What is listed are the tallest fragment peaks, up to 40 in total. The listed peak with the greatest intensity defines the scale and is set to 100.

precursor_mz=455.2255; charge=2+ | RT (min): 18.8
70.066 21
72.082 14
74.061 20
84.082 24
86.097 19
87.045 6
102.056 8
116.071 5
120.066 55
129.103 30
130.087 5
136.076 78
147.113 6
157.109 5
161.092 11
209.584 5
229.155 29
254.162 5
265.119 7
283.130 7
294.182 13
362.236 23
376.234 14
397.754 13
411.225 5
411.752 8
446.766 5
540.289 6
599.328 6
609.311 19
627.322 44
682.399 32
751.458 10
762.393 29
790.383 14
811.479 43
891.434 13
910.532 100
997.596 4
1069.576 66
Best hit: TPRGAGSYT (confidence 90%)
Mods: none; Theoretical neutral mass: 908.4352 Da; Share of listed intensity explained: 38%; Bond coverage: 3 of 8; Taxon: Homo sapiens
Peak assignments: imm P = 70.066, a1+ = 74.061, y1-H2O+ = 102.056, y1+ = 120.066, imm Y = 136.076, y2-H2O+ = 265.119, y2+ = 283.130, b6+ = 540.289, a7+ = 599.328, b7-H2O+ = 609.311, b7+ = 627.322, a8+ = 762.393, b8+ = 790.383

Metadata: This one is from Homo sapiens. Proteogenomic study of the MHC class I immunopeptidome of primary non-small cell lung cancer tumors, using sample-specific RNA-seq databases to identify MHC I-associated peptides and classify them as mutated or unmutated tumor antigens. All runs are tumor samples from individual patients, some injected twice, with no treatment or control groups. Sample conditions: material: lung tumor tissue; clinical group: non-small cell lung carcinoma; extract: MHC class I immunoprecipitation (W6/32), eluted peptides. Digestion enzyme: none used. Which instrument? orbitrap.